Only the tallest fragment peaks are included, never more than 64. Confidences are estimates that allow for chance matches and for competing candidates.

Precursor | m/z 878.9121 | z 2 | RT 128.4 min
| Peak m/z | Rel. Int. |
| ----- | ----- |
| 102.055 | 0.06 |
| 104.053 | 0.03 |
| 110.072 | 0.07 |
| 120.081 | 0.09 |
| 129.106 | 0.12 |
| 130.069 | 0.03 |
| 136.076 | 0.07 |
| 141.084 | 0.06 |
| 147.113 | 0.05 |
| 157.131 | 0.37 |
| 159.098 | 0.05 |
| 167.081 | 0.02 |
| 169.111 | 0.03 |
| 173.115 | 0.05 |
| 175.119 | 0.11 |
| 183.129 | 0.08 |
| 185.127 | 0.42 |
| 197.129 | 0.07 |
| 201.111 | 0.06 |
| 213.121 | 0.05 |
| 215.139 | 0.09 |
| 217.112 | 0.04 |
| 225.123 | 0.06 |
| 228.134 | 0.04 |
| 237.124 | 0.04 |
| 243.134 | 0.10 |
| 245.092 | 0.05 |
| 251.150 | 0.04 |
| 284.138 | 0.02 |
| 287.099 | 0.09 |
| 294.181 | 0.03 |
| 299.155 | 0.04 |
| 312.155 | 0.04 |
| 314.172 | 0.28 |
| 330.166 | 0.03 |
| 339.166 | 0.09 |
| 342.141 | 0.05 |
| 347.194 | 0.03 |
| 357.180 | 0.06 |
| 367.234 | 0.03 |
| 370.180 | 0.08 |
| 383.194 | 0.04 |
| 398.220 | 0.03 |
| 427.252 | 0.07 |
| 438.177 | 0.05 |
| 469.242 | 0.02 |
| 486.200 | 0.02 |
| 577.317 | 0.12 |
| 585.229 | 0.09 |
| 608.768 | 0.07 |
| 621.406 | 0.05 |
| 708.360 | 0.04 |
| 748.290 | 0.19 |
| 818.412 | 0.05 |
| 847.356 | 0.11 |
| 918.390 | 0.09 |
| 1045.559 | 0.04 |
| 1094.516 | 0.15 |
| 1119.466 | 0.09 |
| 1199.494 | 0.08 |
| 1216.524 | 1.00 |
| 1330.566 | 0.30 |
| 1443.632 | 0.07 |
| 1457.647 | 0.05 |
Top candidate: AIELNPSNAVYFC(mmts)NR, 0.99
PTMs: methylthio (MMTS) blocking on C13; Elemental formula: C76H117N21O23S2; Calculated mass: 1755.8073 Da; Intensity explained: 67%; Bond coverage: 10 of 14; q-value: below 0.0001; Observed mass: 1755.810 Da; Order not fixed by the main ion series: A1-I2, S7-N8, F12-N14
Labelled peaks:
immonium E 102.06
immonium F 120.08
immonium Y 136.08
a2 157.13
y1 175.12
b2 185.13
internal-IE-CO 215.14
internal-IE-H2O 225.12
internal-LN 228.13
internal-IE 243.13
b3 314.17
internal-ELN-H2O 339.17
internal-ELN 357.18
b4 427.25
internal-PSNAV 469.24
y4 585.23
y10^2 608.77
b7-NH3 708.36
y5 748.29
y6 847.36
y7 918.39
y9 1119.47
y10-NH3 1199.49
y10 1216.52
y11 1330.57
y12 1443.63

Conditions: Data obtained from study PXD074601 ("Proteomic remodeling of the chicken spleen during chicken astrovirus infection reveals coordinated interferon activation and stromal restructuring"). This sample is of Gallus gallus origin. Conditions of this sample: strain: specific-pathogen-free White Leghorn; material: spleen; time: 4 days post-infection. Digest: trypsin. The instrument was Q Exactive.